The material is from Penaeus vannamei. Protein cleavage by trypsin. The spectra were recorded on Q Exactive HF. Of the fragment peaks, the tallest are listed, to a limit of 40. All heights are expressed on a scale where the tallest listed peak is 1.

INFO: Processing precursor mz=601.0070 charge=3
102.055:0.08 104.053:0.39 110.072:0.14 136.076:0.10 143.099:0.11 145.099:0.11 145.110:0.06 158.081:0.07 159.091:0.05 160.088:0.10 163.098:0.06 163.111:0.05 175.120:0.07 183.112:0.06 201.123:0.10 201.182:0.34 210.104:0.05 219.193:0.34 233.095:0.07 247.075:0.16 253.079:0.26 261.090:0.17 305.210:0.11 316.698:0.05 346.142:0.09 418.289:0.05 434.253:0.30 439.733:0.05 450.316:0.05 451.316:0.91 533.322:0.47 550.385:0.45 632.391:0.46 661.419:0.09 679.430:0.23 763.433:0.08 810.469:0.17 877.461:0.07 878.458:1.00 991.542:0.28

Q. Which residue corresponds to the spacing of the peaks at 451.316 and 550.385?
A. Delta = 99.069; match: valine (V) (residue mass 99.068).

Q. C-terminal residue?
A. Lysine, symbol K.

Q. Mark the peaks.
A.
451.316,y1 +K[+304.2054]
550.385,y2 +V
679.430,y3 +E
810.469,y4 +M
434.253,b1 +[+304.2054]-E
533.322,b2 +V
632.391,b3 +V
763.433,b4 +M
878.458,b5 +D
991.542,b6 +I
661.419,y3-18
233.095,ME-28 internal
247.075,MD internal
261.090,ME internal
346.142,VMD internal
102.055,imm E
104.053,imm M
305.210,whole tag

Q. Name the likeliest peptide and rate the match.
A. [+304.2054]-EVVMDIMEVK[+304.2054] [0.99]

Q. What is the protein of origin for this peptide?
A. Prefoldin subunit (C7M84_005433, A0A423THR5), residues 136 to 145 (not unique: other genes encoding it, 1).

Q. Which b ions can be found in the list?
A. b1, b2, b3, b4, b5 and b6.

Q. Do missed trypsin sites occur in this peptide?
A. Count: 0.

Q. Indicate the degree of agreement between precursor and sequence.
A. The calculated value is m/z 601.0068, and the resulting error is +0.3 ppm.